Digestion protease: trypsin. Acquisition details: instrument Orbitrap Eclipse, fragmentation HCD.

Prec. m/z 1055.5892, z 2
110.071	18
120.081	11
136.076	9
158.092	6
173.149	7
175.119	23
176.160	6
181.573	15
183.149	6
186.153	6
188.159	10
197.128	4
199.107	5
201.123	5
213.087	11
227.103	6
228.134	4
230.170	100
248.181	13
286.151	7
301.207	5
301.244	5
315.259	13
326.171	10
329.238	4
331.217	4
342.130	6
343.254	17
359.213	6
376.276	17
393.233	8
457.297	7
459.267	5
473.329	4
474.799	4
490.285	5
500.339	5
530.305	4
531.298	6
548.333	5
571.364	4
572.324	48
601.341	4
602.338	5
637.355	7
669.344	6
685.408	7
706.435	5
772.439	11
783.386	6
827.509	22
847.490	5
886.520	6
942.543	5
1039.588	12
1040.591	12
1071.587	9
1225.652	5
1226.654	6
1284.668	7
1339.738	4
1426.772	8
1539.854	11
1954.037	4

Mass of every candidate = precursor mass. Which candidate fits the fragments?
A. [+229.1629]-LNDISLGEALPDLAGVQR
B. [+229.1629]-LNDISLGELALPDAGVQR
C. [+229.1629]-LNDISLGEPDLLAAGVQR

Best fit: C
b and y ions matched in the spectrum: 12 for A, 12 for B and 14 for C.

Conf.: confident
Assignments:
y_1-NH3: 158.092
y_1: 175.119
int(AGV): 228.134
cleaved tag: 230.170
y_2-NH3: 286.151
a_1: 315.259
int(PDL): 326.171
int(EPD): 342.130
b_1: 343.254
b_2: 457.297
y_4: 459.267
y_5: 530.305
b_3: 572.324
y_6: 601.341
b_4: 685.408
b_5: 772.439
y_8: 827.509
b_7: 942.543
y_10: 1039.588
y_10+i: 1040.591
b_8: 1071.587
y_12: 1225.652
y_12+i: 1226.654